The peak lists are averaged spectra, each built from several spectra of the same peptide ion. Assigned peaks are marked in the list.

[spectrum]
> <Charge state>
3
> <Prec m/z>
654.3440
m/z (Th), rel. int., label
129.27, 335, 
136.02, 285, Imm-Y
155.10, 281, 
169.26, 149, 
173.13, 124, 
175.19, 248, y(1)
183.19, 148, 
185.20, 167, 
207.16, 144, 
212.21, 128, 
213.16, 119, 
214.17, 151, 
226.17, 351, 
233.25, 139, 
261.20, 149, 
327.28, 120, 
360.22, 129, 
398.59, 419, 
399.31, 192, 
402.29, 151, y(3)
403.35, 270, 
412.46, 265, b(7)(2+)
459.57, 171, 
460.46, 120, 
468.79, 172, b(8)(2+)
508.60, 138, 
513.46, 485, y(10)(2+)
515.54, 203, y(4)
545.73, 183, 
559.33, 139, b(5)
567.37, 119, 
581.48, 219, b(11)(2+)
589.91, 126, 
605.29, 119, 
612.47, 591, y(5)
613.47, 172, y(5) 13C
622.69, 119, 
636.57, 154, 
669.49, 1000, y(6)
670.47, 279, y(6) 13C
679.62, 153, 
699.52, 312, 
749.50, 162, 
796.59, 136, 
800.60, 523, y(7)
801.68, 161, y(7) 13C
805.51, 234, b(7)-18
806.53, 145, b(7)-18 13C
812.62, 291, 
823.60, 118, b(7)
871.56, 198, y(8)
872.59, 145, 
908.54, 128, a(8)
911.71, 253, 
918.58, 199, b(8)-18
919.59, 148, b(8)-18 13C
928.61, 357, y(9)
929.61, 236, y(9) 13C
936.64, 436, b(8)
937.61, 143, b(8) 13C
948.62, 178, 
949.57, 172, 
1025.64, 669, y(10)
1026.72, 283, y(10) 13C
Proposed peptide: GLHNHYTLPGAMGPIQVR (almost certain, 99%)
Modifications: none | Calculated monoisotopic mass: 1960.0101 Da | Residues the ladder does not order: G1-H5, Y6-T7, Q16-V17

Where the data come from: Taxon: Zea mays. Precursor fragmentation: HCD. The fragment scans are low resolution (about ±0.5 m/z).